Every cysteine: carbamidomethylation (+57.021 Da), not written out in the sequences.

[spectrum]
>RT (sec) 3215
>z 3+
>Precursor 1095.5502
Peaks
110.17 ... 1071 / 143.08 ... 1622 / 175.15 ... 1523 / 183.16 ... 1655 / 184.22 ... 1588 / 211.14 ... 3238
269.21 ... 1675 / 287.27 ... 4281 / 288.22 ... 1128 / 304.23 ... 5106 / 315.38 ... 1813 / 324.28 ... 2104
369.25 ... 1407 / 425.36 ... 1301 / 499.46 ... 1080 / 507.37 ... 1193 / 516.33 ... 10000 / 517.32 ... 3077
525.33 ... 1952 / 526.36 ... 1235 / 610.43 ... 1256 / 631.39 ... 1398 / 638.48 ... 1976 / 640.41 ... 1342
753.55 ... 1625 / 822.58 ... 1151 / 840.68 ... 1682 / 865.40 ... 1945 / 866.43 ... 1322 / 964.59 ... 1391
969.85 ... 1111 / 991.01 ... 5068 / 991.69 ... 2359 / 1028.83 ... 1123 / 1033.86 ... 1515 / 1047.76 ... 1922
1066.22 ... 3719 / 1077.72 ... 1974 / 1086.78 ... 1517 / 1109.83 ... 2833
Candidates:
- GSGIPLLTTNLSPQCLSLLHAM[+15.9949]VAYDPDER - fairly high
Elemental formula: C142H230N38O47S2 | Mass error: +2.2 ppm | Backbone bonds with an ion: 14 of 29 | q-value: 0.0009 | Order taken from the database: G1-S2, P5-L6, N10-L11, P13-M22, A24-Y25, P27-D28
Peaks accounted for: y1 (175.15), y2 (304.23), y4 (516.33), y5 (631.39), y7 (865.40), y8 (964.59), y18++ (1066.22), y19++ (1109.83), y26+++ (991.01), y27+++ (1028.83), y28+++ (1047.76), b4 (315.38), b6 (525.33), b7 (638.48), b9 (840.68), b6-H2O (507.37), b9-H2O (822.58), a7 (610.43), a4 or y2-NH3 (287.27), H immonium (110.17), y4 13C (517.32), y7 13C (866.43)

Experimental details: Experimental condition: run type: standard; material: synthetic tryptic peptide pool. Measured on Orbitrap Fusion ETD (HCD). Fragment tolerance: 0.5 m/z. The peptides are synthetic standards.